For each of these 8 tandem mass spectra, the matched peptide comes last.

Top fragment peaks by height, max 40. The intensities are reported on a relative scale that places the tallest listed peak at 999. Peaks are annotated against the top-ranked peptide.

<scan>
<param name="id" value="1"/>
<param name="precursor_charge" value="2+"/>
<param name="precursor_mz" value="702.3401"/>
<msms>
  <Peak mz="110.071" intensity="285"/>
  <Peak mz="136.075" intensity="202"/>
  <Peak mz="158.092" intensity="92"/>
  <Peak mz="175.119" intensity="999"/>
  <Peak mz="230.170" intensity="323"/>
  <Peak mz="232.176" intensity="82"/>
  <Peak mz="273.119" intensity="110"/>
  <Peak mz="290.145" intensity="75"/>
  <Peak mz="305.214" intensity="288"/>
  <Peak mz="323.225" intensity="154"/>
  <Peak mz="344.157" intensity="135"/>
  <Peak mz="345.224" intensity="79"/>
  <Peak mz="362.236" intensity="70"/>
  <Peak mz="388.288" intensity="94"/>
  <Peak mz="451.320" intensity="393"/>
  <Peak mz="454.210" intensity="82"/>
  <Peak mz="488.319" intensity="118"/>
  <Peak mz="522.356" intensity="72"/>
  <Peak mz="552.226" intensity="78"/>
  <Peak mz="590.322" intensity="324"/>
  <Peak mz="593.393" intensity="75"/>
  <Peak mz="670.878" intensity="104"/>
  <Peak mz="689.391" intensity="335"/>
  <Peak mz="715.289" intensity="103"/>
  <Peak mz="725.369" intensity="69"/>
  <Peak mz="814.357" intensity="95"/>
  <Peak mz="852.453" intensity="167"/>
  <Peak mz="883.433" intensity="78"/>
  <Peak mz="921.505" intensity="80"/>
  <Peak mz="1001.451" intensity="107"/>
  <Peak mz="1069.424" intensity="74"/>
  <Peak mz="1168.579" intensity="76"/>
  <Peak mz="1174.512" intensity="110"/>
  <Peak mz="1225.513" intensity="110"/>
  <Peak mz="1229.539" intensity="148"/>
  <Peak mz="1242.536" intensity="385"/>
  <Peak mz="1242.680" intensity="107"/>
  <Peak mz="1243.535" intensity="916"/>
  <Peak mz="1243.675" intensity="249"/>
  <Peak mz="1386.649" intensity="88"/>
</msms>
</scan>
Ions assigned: 136.075 [imm(Y)], 158.092 [y1-NH3], 175.119 [y1], 273.119 [y2-NH3], 290.145 [y2], 305.214 [intact tag], 362.236 [b1], 552.226 [y4], 590.322 [b3], 689.391 [b4], 715.289 [y5], 814.357 [y6], 852.453 [b5], 1001.451 [b6]
Matches:
* [+304.2071]-GNNVYC[+45.9877]LDR (90%)

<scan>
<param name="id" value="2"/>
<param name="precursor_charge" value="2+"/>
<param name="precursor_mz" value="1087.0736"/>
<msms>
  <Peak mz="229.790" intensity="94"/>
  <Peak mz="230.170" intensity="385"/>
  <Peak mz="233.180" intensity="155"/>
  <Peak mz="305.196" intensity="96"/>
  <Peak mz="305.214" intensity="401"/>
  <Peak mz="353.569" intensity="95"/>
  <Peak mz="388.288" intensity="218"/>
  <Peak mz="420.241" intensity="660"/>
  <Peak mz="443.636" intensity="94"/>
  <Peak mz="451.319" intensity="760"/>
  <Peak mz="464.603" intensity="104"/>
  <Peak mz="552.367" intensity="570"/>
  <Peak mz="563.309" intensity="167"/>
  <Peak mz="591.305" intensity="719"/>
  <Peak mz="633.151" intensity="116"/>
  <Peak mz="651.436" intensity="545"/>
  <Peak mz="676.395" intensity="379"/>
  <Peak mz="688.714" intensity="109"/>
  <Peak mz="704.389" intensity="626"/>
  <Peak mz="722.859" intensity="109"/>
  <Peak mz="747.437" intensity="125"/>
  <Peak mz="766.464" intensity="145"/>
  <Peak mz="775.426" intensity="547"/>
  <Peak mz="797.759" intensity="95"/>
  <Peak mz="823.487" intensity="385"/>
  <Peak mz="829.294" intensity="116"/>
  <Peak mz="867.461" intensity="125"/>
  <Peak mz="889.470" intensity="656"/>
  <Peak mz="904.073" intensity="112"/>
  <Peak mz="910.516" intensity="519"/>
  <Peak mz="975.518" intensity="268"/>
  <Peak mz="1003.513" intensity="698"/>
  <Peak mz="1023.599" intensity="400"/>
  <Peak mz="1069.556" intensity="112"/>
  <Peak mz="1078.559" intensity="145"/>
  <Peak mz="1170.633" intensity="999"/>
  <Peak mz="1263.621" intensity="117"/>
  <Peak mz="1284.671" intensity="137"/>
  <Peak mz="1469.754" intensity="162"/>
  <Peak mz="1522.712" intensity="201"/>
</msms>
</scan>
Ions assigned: 305.214 [intact tag], 420.241 [b1], 451.319 [y1], 552.367 [y2], 563.309 [a3], 591.305 [b3], 651.436 [y3], 676.395 [a4], 704.389 [b4], 747.437 [a5], 766.464 [y4], 775.426 [b5], 823.487 [y5], 889.470 [b6], 910.516 [y6], 975.518 [a7], 1003.513 [b7], 1078.559 [prec-NH3(2+)], 1170.633 [y8], 1263.621 [b9], 1284.671 [y9], 1469.754 [y11], 1522.712 [b12]
Matches:
* [TMTpro]-DGNLANNPYSGDVTK[TMTpro] (99%)
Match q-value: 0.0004

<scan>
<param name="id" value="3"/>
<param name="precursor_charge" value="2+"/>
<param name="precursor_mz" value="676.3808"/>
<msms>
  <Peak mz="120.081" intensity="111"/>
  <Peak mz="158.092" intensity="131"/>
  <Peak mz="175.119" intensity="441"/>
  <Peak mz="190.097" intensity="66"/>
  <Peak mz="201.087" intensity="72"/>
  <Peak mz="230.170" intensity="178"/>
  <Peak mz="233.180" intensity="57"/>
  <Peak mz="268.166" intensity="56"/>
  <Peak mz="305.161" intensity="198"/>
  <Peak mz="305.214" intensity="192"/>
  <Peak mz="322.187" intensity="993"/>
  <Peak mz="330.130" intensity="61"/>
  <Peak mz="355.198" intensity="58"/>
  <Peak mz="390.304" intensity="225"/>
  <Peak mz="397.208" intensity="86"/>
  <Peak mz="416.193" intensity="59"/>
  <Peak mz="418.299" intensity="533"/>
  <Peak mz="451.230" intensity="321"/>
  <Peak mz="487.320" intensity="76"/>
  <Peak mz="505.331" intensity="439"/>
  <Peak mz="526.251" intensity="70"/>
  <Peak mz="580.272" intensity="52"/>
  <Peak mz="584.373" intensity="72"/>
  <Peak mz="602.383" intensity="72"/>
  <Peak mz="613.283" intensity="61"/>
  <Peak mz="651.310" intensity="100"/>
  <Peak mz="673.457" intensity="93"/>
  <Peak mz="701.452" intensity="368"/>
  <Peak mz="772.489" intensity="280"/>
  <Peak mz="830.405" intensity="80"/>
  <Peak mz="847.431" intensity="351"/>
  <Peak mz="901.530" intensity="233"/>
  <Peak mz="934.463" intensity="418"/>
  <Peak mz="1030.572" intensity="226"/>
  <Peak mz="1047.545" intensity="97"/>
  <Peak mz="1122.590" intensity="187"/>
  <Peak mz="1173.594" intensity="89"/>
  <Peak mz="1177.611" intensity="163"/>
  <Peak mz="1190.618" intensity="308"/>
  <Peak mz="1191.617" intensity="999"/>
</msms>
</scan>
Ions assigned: 120.081 [imm(F)], 158.092 [y1-NH3], 175.119 [y1], 201.087 [int. AE], 268.166 [int. PVA], 305.161 [y2-NH3], 305.214 [intact tag], 322.187 [y2], 330.130 [int. AEE], 355.198 [int. SPVA], 390.304 [a1], 397.208 [int. PVAE], 418.299 [b1], 451.230 [y3], 487.320 [b2-H2O], 505.331 [b2], 526.251 [int. PVAEE], 580.272 [y4], 584.373 [b3-H2O], 602.383 [b3], 651.310 [y5], 673.457 [a4], 701.452 [b4], 772.489 [b5], 830.405 [y7-NH3], 847.431 [y7], 901.530 [b6], 934.463 [y8], 1030.572 [b7]
Matches:
* [TMTpro]-LSPVAEEFR (99%)
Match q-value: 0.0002

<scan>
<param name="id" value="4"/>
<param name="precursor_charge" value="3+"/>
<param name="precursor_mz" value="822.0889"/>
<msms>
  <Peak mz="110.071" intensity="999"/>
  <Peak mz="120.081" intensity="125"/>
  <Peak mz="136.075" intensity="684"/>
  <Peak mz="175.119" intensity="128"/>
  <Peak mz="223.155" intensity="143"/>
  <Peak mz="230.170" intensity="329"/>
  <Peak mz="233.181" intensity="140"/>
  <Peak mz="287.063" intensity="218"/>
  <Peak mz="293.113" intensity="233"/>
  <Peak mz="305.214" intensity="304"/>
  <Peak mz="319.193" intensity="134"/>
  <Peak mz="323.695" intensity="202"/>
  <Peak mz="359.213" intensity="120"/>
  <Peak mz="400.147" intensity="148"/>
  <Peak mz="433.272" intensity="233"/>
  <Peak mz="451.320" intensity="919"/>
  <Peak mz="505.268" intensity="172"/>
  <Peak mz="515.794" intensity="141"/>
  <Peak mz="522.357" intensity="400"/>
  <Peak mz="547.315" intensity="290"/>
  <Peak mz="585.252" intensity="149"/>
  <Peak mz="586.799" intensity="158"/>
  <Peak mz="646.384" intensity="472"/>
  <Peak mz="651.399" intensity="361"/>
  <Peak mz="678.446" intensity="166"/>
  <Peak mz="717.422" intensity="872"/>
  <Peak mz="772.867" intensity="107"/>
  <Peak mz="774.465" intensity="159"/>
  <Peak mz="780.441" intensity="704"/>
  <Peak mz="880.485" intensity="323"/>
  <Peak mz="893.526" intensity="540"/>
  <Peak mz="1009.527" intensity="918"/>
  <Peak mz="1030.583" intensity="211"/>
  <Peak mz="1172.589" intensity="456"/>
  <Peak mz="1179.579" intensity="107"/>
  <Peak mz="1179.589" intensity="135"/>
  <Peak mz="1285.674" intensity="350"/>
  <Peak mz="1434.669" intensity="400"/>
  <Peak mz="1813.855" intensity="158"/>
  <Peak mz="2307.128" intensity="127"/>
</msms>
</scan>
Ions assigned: 110.071 [imm(H)], 136.075 [imm(Y)], 287.063 [int. C[+45.9877]H], 293.113 [int. YE], 305.214 [intact tag], 400.147 [int. LC[+45.9877]H], 433.272 [b1], 451.320 [y1], 515.794 [y6(2+)], 522.357 [y2], 547.315 [b2], 646.384 [b3], 651.399 [y3], 717.422 [b4], 780.441 [y4], 880.485 [b5], 893.526 [y5], 1009.527 [b6], 1030.583 [y6], 1172.589 [b7], 1179.579 [y7], 1285.674 [b8], 1434.669 [b9], 1813.855 [b12]
Matches:
* [+304.2071]-QNVAYEYLC[+45.9877]HLEEAK[+304.2071] (90%)

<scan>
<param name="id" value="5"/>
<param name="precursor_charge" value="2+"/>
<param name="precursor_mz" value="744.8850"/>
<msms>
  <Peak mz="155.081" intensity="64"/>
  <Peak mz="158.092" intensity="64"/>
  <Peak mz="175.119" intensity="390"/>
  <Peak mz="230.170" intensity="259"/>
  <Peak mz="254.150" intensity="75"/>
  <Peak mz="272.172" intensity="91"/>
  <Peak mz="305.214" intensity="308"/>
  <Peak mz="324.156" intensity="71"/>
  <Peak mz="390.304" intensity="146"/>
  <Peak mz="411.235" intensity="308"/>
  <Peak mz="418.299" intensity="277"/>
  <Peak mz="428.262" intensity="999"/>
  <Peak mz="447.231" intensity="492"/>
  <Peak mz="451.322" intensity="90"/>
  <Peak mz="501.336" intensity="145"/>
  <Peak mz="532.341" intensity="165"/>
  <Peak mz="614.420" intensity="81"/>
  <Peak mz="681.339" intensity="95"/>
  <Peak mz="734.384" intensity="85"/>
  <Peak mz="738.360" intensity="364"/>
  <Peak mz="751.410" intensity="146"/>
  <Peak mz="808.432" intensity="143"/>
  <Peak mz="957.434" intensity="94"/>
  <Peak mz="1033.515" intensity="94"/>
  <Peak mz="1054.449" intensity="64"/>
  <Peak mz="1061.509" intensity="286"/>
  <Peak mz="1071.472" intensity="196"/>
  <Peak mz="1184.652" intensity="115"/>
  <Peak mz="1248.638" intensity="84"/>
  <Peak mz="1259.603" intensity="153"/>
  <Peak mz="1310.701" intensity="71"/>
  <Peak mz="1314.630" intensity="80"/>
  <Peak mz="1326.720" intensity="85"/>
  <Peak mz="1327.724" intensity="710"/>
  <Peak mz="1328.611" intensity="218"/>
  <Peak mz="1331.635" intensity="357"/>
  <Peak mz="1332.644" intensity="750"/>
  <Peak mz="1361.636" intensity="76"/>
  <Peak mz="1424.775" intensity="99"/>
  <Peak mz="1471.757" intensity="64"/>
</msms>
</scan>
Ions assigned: 155.081 [int. GP], 158.092 [y1-NH3], 175.119 [y1], 254.150 [int. PGV], 305.214 [intact tag], 324.156 [int. PPE], 390.304 [a1], 411.235 [y4-NH3], 418.299 [b1], 428.262 [y4], 532.341 [b2], 681.339 [b3], 734.384 [y7-NH3], 738.360 [b4], 751.410 [y7], 808.432 [y8], 957.434 [y9], 1033.515 [a7], 1054.449 [y10-NH3], 1061.509 [b7], 1071.472 [y10]
Matches:
* [+304.2071]-LNC[+45.9877]GPPEPGVR (90%)

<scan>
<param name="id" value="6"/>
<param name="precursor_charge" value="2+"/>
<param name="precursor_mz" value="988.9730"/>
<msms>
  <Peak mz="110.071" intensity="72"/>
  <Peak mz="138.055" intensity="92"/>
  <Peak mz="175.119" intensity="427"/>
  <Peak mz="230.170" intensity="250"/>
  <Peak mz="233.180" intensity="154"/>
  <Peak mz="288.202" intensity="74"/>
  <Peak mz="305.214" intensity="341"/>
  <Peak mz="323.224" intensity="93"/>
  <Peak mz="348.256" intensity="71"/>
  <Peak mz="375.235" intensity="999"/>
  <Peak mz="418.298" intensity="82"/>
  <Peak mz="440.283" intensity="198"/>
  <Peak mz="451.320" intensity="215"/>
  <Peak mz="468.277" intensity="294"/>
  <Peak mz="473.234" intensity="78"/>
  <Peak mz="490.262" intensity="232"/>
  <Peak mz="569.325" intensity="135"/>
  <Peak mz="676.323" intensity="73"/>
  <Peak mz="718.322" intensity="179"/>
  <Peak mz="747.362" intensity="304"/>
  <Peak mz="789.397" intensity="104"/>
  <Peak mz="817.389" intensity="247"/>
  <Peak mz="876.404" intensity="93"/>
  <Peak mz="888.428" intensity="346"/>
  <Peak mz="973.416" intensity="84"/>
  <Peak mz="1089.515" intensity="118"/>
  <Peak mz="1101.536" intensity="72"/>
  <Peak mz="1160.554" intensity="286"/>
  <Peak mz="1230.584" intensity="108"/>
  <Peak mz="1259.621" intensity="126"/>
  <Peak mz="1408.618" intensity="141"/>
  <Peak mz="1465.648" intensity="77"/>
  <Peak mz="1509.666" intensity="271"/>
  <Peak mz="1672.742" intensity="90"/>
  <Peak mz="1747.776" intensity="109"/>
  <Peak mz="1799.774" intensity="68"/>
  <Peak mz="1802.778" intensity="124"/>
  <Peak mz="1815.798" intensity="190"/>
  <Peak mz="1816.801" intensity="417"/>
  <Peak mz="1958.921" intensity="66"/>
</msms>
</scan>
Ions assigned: 175.119 [y1], 288.202 [y2], 305.214 [intact tag], 375.235 [y3], 440.283 [a1], 468.277 [b1], 473.234 [y4-NH3], 490.262 [y4], 569.325 [b2], 676.323 [y6], 718.322 [b3], 747.362 [y7], 789.397 [a4], 817.389 [b4], 876.404 [y8], 888.428 [b5], 973.416 [y9-NH3], 1089.515 [y10], 1101.536 [b7], 1160.554 [y11], 1230.584 [b8], 1259.621 [y12], 1408.618 [y13], 1509.666 [y14]
Matches:
* [+304.2071]-YTC[+45.9877]VAVNEAGEDSLR (90%)

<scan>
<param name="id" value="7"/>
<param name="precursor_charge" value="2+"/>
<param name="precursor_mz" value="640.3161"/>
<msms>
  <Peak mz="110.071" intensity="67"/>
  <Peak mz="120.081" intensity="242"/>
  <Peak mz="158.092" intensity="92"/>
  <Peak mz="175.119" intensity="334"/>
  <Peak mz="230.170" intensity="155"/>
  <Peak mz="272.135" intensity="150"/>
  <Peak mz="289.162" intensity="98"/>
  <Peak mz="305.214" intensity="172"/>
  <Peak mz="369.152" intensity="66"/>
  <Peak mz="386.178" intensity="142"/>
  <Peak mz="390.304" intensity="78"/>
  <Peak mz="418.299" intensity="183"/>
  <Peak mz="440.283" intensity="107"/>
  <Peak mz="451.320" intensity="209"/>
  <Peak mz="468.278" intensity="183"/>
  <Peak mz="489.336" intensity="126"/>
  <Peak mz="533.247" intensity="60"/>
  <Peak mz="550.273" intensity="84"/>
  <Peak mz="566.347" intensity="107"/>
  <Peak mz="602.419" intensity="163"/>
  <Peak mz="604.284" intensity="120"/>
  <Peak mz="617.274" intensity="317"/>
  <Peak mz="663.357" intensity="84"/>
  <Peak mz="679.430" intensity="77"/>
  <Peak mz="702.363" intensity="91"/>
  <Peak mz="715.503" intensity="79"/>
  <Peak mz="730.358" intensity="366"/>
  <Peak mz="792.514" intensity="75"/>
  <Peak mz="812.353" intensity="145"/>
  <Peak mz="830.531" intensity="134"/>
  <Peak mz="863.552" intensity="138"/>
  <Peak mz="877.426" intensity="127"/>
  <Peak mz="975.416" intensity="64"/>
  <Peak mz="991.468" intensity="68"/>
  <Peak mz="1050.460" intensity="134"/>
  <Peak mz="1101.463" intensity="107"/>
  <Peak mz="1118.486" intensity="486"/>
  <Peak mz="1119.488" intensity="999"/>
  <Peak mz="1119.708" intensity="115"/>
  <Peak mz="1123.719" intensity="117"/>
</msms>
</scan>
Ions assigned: 120.081 [imm(F)], 158.092 [y1-NH3], 175.119 [y1], 272.135 [y2-NH3], 289.162 [y2], 305.214 [intact tag], 386.178 [y3-NH3], 440.283 [a1], 468.278 [b1], 533.247 [y4-NH3], 550.273 [y4], 617.274 [b2], 663.357 [y5], 702.363 [a3], 730.358 [b3], 812.353 [y6], 877.426 [b4], 991.468 [b5]
Matches:
* [+304.2071]-YC[+45.9877]LFNNR (90%)

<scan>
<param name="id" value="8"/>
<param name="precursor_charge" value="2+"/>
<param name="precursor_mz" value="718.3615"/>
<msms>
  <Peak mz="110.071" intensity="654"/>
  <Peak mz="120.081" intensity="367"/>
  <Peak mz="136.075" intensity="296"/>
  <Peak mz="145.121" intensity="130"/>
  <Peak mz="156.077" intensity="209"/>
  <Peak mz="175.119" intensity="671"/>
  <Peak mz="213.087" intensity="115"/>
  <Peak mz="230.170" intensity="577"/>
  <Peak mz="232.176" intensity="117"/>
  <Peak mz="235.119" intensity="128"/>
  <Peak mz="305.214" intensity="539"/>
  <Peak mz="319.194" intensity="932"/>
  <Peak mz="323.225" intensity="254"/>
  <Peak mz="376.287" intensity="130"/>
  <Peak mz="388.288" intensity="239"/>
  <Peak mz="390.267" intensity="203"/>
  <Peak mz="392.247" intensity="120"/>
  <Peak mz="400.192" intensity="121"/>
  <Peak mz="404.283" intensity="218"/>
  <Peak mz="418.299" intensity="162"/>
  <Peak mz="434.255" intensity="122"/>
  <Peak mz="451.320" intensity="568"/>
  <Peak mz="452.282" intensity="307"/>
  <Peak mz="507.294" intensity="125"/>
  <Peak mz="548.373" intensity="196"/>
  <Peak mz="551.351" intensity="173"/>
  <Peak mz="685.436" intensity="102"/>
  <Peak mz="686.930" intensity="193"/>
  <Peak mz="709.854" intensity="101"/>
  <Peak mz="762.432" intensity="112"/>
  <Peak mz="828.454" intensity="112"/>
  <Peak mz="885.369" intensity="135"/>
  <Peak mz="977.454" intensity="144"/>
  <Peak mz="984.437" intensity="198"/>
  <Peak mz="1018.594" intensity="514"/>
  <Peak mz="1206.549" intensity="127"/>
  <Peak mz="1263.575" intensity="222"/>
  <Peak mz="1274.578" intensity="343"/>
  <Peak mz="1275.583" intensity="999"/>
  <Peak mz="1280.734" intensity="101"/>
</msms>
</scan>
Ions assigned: 120.081 [imm(F)], 136.075 [imm(Y)], 175.119 [y1], 305.214 [intact tag], 452.282 [b1], 551.351 [b2], 828.454 [b5], 885.369 [y8], 977.454 [b6], 984.437 [y9]
Matches:
* [+304.2071]-FVYGGC[+45.9877]LGNR (90%)

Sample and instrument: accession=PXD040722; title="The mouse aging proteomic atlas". This sample is of Mus musculus origin. Protein cleavage by trypsin. Recorded on Orbitrap Fusion Lumos.